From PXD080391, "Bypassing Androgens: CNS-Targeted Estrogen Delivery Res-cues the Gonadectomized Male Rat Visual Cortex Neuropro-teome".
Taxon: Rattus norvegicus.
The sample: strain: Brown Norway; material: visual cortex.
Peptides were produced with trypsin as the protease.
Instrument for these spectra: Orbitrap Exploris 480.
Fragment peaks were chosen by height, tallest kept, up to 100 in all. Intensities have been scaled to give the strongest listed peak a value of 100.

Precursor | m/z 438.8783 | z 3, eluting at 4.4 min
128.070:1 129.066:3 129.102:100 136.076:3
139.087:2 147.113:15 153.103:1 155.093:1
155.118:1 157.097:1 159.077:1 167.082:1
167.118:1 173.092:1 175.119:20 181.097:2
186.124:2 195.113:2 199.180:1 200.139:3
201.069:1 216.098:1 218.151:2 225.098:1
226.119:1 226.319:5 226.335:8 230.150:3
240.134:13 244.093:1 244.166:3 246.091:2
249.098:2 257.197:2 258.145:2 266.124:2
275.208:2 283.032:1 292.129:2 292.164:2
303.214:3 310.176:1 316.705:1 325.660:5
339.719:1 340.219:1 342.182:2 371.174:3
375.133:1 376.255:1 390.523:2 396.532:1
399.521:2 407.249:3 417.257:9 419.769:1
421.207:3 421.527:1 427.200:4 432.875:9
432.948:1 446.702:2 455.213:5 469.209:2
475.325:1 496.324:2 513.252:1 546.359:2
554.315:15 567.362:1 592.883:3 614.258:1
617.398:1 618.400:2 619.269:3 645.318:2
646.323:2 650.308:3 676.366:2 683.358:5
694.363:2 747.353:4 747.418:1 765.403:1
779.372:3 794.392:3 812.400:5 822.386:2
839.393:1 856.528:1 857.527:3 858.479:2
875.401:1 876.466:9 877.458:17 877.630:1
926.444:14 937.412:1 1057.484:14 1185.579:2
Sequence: EKMNEEHNKR
Estimated confidence: firm
Theoretical neutral mass: 1313.6146 Da
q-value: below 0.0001
Measured neutral mass: 1313.613 Da
Stretches of unproven order: none
Peak annotations: [(175.119, "y(1)+"), (554.315, "y(4)+"), (926.444, "y(7)+"), (1057.484, "y(8)+"), (240.134, "b(2)-H2O+"), (417.257, "y(3)+"), (432.875, "parent-H2O+++"), (812.400, "y(6)+"), (455.213, "y(7)-NH3++"), (683.358, "y(5)+"), (794.392, "y(6)-H2O+"), (303.214, "y(2)+"), (230.150, "a(2)+"), (371.174, "b(3)-H2O+"), (342.182, "y(5)++"), (258.145, "b(2)+"), (1185.579, "y(9)+"), (375.133, "int. MNE"), (614.258, "b(5)-H2O+")]